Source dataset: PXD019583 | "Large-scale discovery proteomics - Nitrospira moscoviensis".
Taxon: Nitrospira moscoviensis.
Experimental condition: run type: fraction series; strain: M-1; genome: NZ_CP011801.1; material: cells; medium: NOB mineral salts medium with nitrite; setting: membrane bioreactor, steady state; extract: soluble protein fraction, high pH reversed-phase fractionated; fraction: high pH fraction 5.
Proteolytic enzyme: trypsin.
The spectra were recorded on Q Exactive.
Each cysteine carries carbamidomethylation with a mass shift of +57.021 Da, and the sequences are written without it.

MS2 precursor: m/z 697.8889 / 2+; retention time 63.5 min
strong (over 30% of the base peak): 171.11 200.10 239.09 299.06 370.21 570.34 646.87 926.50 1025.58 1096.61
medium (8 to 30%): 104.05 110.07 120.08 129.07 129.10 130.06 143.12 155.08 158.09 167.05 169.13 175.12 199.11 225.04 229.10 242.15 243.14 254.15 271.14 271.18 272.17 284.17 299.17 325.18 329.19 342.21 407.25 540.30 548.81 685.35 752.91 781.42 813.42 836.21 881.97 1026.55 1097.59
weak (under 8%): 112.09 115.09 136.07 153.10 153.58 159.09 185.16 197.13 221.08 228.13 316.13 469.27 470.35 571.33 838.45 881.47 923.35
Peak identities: 175.12 [y1], 272.17 [y2], 329.19 [y3], 570.34 [y5], 685.35 [y6], 813.42 [y7], 926.50 [y8], 1025.58 [y9], 1096.61 [y10], 548.81 [y10^2], 129.07 [b2], 200.10 [b3], 299.17 [b4], 370.21 [b5], 469.27 [b6], 158.09 [y1-NH3], 540.30 [y10-NH3^2], 271.18 [a4], 342.21 [a5], 242.15 [AAV internal], 112.09 [imm. R-NH3]
Ranked matches:
* GAAVAVLQDLQGPR, 0.99
Mods: none
Monoisotopic mass: 1393.7678 Da
Mass error: -3.2 ppm
Share of listed intensity explained: 43%
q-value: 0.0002
Residues the ladder does not order: G1-A2, L10-Q11